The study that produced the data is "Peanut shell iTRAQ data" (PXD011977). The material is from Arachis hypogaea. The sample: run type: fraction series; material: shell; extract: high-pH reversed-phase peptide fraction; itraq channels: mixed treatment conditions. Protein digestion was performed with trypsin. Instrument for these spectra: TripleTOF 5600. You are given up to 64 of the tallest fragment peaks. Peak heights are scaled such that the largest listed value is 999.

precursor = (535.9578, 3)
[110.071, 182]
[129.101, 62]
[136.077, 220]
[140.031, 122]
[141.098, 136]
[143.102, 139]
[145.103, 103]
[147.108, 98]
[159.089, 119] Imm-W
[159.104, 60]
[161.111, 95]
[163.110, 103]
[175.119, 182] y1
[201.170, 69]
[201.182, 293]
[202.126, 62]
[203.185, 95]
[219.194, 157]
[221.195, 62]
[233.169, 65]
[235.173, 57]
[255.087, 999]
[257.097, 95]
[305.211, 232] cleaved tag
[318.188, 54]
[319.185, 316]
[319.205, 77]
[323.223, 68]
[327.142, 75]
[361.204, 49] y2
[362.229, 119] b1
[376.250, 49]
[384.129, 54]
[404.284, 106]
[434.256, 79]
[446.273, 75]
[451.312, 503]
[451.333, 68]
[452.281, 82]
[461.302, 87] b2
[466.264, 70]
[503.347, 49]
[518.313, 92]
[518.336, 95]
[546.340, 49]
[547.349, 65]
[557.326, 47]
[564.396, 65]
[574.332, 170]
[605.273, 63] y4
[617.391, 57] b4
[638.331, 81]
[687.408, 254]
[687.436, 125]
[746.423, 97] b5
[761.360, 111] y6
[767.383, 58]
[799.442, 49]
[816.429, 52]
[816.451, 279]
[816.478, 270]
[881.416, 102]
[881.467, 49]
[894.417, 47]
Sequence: [+304.2054]-GVGVEVGVDEWR (90%)
Precursor mass error: +3.1 ppm | Matched intensity: 14% | Bond coverage: 8 of 11 | Protein: Glycosyltransferase (Ahy_A01g000879, A0A445ELN4) | Protein positions: 401-412 | Taxon: Arachis hypogaea | Neutral mass: 1604.852 Da